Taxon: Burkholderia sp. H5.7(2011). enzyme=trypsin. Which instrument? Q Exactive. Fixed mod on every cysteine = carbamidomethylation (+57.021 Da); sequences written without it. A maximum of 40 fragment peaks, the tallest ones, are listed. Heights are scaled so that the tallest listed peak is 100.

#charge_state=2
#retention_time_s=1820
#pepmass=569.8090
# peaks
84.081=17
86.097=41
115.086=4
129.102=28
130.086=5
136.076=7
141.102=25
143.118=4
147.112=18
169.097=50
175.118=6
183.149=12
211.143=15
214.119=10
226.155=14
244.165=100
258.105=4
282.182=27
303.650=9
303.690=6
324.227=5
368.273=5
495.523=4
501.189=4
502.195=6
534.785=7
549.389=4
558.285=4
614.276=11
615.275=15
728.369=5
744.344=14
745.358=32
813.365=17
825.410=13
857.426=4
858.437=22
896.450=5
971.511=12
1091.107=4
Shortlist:
1. APLLGEAGADPK (high)
PTMs: none
Formula: C50H83N13O17
Share of listed intensity explained: 64%
Bond coverage: 6 of 11
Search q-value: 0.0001
Measured neutral mass: 1137.603 Da
Order not shown by the fragments: A1-P2, G5-E6, A7-D10
Peak assignments:
ion	m/z
imm(K-NH3)	84.081
imm(L/I)	86.097
y1-H2O	129.102
y1-NH3	130.086
a2	141.102
y1	147.112
b2	169.097
internal PL-CO	183.149
internal PL	211.143
y2-H2O	226.155
y2	244.165
b3	282.182
internal PLL	324.227
y6	558.285
y8	744.344
y9	857.426